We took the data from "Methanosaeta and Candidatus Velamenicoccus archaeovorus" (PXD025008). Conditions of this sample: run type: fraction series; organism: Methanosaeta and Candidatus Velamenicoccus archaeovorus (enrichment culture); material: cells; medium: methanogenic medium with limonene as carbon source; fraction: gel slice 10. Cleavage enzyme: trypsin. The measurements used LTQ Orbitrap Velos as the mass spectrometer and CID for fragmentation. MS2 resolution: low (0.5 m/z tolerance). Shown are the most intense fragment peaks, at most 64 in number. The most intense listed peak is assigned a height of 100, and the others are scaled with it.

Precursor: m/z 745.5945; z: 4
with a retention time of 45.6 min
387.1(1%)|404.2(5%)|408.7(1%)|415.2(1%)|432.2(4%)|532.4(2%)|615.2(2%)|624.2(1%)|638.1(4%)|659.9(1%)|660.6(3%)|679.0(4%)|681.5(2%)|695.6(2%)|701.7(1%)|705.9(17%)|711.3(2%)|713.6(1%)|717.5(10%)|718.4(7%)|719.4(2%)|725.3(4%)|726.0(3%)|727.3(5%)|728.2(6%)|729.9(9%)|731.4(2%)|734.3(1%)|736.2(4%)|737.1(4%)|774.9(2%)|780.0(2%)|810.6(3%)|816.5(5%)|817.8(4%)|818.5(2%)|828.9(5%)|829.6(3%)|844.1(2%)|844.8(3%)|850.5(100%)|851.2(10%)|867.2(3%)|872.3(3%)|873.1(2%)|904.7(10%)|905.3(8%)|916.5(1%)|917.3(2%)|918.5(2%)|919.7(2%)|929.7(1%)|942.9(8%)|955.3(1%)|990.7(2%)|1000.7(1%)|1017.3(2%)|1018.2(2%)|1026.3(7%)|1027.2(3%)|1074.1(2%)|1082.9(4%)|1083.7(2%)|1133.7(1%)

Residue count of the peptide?
The peptide is 28 residues long.

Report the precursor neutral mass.
Applying (m/z − 1.00728) × 4 yields 2978.349 Da.

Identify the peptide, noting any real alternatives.
GPNYPNYAM[+15.9949]NVGHQGEYAAIVGGAHYGR 0.98

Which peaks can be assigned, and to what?
ion	m/z
y24+++	850.5
y7	717.5
y25+++	904.7
y26+++	942.9
y8	816.5
b4	432.2
b18++	990.7

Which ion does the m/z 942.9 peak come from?
At m/z 942.9: y26+++, corresponding to the last 26 residues (NYPNYAMNVGHQGEYAAIVGGAHYGR), charge 3+.